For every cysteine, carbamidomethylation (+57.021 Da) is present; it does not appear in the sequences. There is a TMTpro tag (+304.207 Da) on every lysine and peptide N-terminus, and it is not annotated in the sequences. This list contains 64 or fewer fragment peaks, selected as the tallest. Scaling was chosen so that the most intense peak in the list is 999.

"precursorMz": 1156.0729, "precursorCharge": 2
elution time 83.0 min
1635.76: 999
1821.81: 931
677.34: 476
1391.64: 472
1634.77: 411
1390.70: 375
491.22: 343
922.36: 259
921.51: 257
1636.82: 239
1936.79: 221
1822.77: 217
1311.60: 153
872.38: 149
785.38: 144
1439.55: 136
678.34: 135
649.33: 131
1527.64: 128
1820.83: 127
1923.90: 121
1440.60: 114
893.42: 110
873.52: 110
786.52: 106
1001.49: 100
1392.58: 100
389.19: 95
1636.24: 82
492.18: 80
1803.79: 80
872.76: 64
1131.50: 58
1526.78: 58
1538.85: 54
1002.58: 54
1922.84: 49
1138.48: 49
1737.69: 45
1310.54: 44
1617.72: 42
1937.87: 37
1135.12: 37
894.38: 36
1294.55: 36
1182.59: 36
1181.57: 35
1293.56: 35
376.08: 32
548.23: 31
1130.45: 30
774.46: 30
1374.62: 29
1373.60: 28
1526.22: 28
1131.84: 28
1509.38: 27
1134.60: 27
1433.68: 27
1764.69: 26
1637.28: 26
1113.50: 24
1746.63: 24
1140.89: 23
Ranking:
1. ADGEPFPYEESPLADTLR (confidence 99%)
Modifications: only the fixed ones; Monoisotopic mass: 2310.1340 Da; Precursor error: -1.2 ppm; Matched intensity: 44%; Bond coverage: 12 of 17; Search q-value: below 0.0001; From protein: Uncharacterized protein (KY5_3950, A0A291QBM5); Location: 201-218; Neutral mass: 2310.131 Da; Order not shown by the fragments: P12-D15, T16-R18
Labelled peaks: 389.19 (y3), 785.38 (y7), 872.38 (y8), 1001.49 (y9), 1130.45 (y10), 1293.56 (y11), 1390.70 (y12), 1634.77 (y14), 1820.83 (y16), 376.08 (b1), 491.22 (b2), 548.23 (b3), 677.34 (b4), 774.46 (b5), 921.51 (b6), 1181.57 (b8), 1310.54 (b9), 1439.55 (b10), 1526.78 (b11), 1922.84 (b15), 1113.50 (y10-NH3), 1373.60 (y12-NH3), 1617.72 (y14-NH3), 1803.79 (y16-NH3), 649.33 (a4), 893.42 (a6), 492.18 (b2 isotope), 678.34 (b4 isotope), 1002.58 (y9 isotope), 1374.62 (y12-NH3 isotope), 1440.60 (b10 isotope)

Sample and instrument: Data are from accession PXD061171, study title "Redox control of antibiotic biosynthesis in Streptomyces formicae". Species: Streptomyces formicae. The sample: material: whole-cell biomass; medium: SFM agar; time: 5 days growth. Cleaved with trypsin. Instrument and fragmentation method: Orbitrap Eclipse, CID. The fragment scans are low resolution (about ±0.5 m/z).